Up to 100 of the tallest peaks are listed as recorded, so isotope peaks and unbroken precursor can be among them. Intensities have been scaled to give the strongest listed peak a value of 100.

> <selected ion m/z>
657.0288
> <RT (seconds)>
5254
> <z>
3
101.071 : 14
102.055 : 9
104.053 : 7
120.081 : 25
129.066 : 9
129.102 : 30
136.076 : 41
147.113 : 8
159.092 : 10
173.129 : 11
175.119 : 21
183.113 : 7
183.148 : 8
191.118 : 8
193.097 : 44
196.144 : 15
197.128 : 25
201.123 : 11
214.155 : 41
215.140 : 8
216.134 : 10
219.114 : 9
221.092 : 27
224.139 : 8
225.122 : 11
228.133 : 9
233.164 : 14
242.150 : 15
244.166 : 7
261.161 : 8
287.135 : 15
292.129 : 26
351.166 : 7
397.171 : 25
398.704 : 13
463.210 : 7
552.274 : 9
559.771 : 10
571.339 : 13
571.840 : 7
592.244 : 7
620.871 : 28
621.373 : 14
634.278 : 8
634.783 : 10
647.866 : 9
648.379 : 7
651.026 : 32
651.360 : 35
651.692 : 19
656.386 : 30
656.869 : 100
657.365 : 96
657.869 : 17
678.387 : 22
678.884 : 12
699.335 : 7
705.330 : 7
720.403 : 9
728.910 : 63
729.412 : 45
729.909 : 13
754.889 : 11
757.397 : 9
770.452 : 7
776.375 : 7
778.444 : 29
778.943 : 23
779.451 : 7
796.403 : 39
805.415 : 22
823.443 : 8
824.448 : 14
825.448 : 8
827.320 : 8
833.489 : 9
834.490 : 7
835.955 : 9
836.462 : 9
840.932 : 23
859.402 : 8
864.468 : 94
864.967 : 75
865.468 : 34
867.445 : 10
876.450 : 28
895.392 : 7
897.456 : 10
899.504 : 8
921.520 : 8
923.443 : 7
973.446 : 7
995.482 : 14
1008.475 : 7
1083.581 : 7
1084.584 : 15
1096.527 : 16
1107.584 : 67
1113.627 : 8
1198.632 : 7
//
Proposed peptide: QIGDVTDVASREPVILTR, 0.99
Mods: none
Elemental formula: C84H145N25O29
Error: +0.3 ppm
Matched intensity: 39%
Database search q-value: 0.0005
Observed mass: 1968.065 Da
Explained peaks:
mz,ion
101.071,a1
102.055,imm E
175.119,y1
214.155,a2
224.139,b2-H2O
225.122,b2-NH3
242.150,b2
397.171,b4-NH3
571.339,y10++
571.840,y10++ M+1
620.871,y11++
621.373,y11++ M+1
651.026,p-H2O+++
651.360,p-H2O+++ M+1
651.692,p-H2O+++ M+2
678.387,y12++
678.884,y12++ M+1
720.403,y13-NH3++
728.910,y13++
729.412,y13++ M+1
729.909,y13++ M+2
778.444,y14++
778.943,y14++ M+1
779.451,y14++ M+2
835.955,y15++
836.462,y15++ M+1
864.468,y16++
864.967,y16++ M+1
865.468,y16++ M+2
Looks chimeric with: GYAATDASKPLTPFTFER [z=3] - b2 221.092, b3 292.129, y4 552.274, y6 796.403, y9 1107.584

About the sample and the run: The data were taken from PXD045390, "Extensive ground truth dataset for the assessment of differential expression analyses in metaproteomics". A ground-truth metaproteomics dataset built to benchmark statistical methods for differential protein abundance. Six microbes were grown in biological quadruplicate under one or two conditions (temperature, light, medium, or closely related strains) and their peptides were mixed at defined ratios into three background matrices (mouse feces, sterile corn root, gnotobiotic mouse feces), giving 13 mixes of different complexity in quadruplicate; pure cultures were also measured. Protein cleavage by trypsin. Precursors were fragmented using HCD; instrument: Orbitrap Exploris 480.